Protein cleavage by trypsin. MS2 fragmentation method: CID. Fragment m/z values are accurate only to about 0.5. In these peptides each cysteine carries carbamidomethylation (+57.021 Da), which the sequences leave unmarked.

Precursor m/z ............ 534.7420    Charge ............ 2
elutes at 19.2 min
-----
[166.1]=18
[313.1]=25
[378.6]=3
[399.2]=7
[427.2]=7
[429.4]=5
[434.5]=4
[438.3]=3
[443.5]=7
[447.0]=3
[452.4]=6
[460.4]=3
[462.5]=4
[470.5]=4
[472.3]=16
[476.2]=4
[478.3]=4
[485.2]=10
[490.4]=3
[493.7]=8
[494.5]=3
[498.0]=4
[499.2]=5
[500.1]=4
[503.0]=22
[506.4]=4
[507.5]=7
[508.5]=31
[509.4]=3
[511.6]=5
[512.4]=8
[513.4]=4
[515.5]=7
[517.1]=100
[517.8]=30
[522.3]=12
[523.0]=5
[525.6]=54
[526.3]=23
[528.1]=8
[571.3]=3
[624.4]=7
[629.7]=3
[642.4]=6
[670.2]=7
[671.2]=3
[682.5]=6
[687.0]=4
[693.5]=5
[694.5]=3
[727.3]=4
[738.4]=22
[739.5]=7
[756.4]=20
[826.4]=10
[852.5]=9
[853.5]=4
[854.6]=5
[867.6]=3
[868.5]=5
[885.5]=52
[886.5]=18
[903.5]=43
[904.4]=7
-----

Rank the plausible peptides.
{"ELRENNFM(+15.99)": "99%"}

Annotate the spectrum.
525.6 is precursor-H2O++, 885.5 is b7-H2O, 903.5 is b7, 313.1 is y2, 738.4 is b6-H2O, 756.4 is b6, 886.5 is b7-H2O isotope, 166.1 is y1, 826.4 is y6, 399.2 is b3, 670.2 is y5, 904.4 is b7 isotope, 427.2 is y3, 624.4 is b5-H2O, 642.4 is b5, 671.2 is y5 isotope

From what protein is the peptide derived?
Large ribosomal subunit protein uL14 (rplN, P12875), residues 105 to 112.

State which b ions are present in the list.
b3, b5, b6 and b7.